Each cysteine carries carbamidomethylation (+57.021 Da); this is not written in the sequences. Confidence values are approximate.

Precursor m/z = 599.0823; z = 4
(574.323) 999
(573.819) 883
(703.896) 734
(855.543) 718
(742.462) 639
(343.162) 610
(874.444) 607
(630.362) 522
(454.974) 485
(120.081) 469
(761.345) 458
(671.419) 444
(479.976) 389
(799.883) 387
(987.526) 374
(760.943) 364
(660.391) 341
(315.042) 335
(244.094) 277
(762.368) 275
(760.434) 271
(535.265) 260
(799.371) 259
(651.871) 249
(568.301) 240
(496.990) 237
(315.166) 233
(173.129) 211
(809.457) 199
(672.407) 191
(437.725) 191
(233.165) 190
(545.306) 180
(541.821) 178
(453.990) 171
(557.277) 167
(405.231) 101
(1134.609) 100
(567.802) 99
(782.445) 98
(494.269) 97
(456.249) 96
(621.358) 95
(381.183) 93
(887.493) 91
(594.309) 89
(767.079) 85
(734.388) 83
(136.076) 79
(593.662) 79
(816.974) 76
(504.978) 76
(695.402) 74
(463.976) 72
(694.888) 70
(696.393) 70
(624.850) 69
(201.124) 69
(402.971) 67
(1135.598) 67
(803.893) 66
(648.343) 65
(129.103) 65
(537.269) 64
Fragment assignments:
  660.391 y5
  545.306 y10 2+
  573.819 y11 2+
  630.362 y12 2+
  703.896 y13 2+
  760.434 y14 2+
  816.974 y15 2+
  535.265 b4
  381.183 b6 2+
  874.444 b7
  437.725 b7 2+
  987.526 b8
  494.269 b8 2+
  1134.609 b9
  567.802 b9 2+
  541.821 y11-CH4SO 2+
  621.358 y12-H2O 2+
  694.888 y13-H2O 2+
  120.081 immonium F
  136.076 immonium Y
  574.323 y11 2+ 13C
Peptide: RSQYPEIIFLGTGSAIPM[+15.9949]KIR - 0.90
Modified residues: oxidation on M18; Mass error: +2.7 ppm; Cleavages seen: 8 of 20; Order not shown by the fragments: R1-Y4, P5-E6, T12-I16, P17-R21

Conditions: The sample was obtained from Homo sapiens. The digestion used trypsin. MS/MS fragmentation: HCD.